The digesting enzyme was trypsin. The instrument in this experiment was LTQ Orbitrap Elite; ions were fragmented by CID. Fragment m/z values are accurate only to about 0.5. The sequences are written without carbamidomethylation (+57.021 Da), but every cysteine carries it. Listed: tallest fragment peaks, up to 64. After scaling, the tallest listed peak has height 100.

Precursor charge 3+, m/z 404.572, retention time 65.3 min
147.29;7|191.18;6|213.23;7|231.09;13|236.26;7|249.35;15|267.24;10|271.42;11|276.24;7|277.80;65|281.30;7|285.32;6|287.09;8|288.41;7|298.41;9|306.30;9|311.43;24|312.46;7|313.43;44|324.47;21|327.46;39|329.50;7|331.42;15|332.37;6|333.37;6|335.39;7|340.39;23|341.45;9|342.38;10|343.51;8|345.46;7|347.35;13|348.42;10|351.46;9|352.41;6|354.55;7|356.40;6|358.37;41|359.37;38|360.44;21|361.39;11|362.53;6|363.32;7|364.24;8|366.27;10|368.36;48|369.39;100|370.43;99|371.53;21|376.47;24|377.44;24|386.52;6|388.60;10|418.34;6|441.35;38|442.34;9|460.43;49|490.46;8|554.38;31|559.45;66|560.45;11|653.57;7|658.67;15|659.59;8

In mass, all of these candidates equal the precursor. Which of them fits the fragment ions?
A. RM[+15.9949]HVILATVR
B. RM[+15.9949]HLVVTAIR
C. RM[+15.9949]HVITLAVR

Pick B, RM[+15.9949]HLVVTAIR. Ion types: b and y; matched: 5 for A, 14 for B and 7 for C.

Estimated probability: 0.99
Marked peaks: 559.45 (y5), 277.80 (b4²⁺), 460.43 (y4), 327.46 (b5²⁺), 359.37 (y3), 441.35 (b3), 554.38 (b4), 658.67 (y6), 560.45 (y5+i), 342.38 (y3-NH3), 442.34 (b3+i), 659.59 (y6+i), 276.24 (a2), 288.41 (y2), 653.57 (b5), 386.52 (y7²⁺)